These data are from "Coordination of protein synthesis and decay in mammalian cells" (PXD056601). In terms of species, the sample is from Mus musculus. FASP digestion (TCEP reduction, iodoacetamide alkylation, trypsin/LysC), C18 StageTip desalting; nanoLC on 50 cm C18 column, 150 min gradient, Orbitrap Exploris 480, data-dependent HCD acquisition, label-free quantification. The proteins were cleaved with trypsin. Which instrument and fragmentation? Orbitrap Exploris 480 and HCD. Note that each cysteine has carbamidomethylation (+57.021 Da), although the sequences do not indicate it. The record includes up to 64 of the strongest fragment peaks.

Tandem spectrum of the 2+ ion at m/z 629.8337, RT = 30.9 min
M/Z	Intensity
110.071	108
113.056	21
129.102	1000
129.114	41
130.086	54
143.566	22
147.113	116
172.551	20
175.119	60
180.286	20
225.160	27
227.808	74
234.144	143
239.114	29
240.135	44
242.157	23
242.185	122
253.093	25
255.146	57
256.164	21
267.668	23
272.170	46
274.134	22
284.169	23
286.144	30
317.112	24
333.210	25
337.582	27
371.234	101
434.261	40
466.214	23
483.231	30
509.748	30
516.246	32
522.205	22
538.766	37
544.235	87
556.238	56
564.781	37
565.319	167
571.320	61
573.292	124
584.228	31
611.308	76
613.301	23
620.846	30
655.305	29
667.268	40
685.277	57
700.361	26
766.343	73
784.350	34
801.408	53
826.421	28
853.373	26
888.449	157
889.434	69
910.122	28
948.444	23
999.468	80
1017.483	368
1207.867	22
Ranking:
  LKESTEHTVSK (prob. 0.99)
Chemical formula: C53H91N15O20; Theoretical neutral mass: 1257.6565 Da; Matched intensity: 60%; Cleavages seen: 10 of 10; From protein: Chromosome-associated kinesin KIF4 (Kif4, P33174); Residues: 626-636; Organism: Mus musculus
Labelled peaks: imm(H) 110.071, y1-H2O 129.102, y1-NH3 130.086, y1 147.113, b2-NH3 225.160, y2 234.144, b2 242.185, y3 333.210, b3 371.234, y4 434.261, y10-NH3++ 564.781, y5 571.320, y10++ 573.292, y6 700.361, y7 801.408, y8 888.449, y9-H2O 999.468, y9 1017.483